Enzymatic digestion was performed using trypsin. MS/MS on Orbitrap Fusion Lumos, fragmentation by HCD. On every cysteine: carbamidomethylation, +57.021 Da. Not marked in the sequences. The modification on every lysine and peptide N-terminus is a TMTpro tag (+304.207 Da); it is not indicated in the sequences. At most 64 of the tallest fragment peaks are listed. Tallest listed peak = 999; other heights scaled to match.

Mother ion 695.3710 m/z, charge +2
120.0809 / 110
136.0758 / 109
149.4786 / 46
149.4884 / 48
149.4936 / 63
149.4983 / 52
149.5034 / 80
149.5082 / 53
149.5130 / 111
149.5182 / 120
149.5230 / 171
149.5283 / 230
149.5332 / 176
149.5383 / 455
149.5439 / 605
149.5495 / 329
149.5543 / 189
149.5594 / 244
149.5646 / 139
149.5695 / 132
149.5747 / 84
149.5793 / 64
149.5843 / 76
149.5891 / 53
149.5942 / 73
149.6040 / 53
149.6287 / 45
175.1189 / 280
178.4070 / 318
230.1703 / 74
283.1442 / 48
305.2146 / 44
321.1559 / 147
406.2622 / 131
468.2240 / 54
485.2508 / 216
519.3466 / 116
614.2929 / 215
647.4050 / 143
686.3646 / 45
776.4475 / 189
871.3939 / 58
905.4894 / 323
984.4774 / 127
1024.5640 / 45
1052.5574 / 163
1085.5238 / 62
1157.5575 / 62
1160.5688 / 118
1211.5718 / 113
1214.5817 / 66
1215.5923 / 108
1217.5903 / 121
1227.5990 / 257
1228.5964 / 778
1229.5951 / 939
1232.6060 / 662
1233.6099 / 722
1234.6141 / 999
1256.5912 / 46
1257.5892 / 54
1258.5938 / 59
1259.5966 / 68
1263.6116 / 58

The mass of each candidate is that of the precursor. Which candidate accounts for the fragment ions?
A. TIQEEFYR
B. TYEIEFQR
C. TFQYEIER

Best fit: A
The matched b and y ions number 11 for A, 3 for B and 3 for C.

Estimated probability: 0.99
Assigned peaks: 175.12: y1, 485.25: y3, 614.29: y4, 871.39: y6, 984.48: y7, 406.26: b1, 519.35: b2, 647.41: b3, 776.45: b4, 905.49: b5, 1052.56: b6, 321.16: y2-17, 468.22: y3-17, 1024.56: a6, 686.36: prec-18^2, 120.08: immonium F, 136.08: immonium Y, 305.21: whole tag